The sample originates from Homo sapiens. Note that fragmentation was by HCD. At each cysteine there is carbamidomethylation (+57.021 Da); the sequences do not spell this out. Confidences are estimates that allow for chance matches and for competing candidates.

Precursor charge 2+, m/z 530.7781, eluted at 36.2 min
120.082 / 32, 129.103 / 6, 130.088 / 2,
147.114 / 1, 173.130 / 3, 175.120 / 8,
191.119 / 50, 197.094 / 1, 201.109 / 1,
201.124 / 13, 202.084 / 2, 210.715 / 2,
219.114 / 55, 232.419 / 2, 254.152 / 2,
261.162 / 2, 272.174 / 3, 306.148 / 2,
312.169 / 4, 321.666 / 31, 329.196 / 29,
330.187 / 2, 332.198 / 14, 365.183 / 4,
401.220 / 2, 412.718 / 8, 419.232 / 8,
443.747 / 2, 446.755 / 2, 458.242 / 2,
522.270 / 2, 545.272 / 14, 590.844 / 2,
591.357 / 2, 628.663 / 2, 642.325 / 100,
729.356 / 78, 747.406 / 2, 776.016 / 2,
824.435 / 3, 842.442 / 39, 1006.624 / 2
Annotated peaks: [(175.120, "y1 +R"), (329.196, "y3 +PG"), (458.242, "y4 +E"), (545.272, "y5 +S"), (642.325, "y6 +P"), (321.666, "y6^2"), (729.356, "y7 +S"), (365.183, "y7^2"), (842.442, "y8 +L"), (219.114, "b2 +AF"), (332.198, "b3 +L"), (419.232, "b4 +S"), (312.169, "y3-NH3"), (824.435, "y8-H2O"), (412.718, "y8-H2O^2"), (401.220, "b4-H2O"), (191.119, "a2"), (522.270, "precursor-NH3^2"), (173.130, "int(LS-CO)"), (201.124, "int(LS)"), (261.162, "int(FL)"), (120.082, "F immonium")]
Sequences that fit:
  AFLSPSEPGR (0.99)
Modifications: none
Elemental formula: C47H73N13O15
Monoisotopic mass: 1059.5349 Da
Mass error: +6.3 ppm
Bonds covered: 7 of 9
Protein: Protein KRBA1 (KRBA1, A5PL33)
Position in protein: 21-30
Protein's organism: Homo sapiens
Stretches of unproven order: A1-F2, P8-G9